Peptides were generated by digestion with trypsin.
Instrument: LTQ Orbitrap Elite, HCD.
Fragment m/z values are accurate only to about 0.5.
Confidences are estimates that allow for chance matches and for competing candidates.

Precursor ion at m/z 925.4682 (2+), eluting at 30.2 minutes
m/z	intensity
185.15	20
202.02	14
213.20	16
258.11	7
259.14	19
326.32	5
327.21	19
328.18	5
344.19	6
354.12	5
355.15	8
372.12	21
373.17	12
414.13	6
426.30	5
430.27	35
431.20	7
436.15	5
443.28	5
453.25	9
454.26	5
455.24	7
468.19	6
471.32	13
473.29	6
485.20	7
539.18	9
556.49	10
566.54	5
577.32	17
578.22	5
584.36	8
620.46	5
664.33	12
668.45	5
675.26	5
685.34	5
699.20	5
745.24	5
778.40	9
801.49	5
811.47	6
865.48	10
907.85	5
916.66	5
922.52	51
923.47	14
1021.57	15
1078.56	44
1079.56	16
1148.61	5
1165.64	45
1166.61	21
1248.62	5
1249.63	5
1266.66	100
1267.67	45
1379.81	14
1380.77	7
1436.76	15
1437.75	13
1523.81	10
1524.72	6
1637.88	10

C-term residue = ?
K = lysine.

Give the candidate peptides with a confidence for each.
LVNSGITSGVGSNSFGPEK
Certainty: 99%

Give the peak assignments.
y13 = 1266.66, y9 = 922.52, y12 = 1165.64, y13 isotope = 1267.67, y11 = 1078.56, y4 = 430.27, y12 isotope = 1166.61, a2 = 185.15, y2-NH3 = 259.14, b3 = 327.21, y5 = 577.32, y11 isotope = 1079.56, b2 = 213.20, y15 = 1436.76, y10 = 1021.57, y14 = 1379.81, y9 isotope = 923.47, y15 isotope = 1437.75, b5 = 471.32, y6 = 664.33, a6 = 556.49, y8 = 865.48, y16 = 1523.81, y17 = 1637.88, b5-H2O = 453.25, y7 = 778.40, b6 = 584.36, y14 isotope = 1380.77, y4 isotope = 431.20, y2-H2O = 258.11, y16 isotope = 1524.72, b9-H2O = 811.47, y13-NH3 = 1249.63, y12-NH3 = 1148.61, b7 = 685.34, y13-H2O = 1248.62, a5 = 443.28, a9 = 801.49, precursor-H2O++ = 916.66, y5 isotope = 578.22, b7-NH3 = 668.45

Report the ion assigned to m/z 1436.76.
The peak at m/z 1436.76 is y15: the last 15 residues (GITSGVGSNSFGPEK), charge 1+.

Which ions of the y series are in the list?
y4, y5, y6, y7, y8, y9, y10, y11, y12, y13, y14, y15, y16 and y17.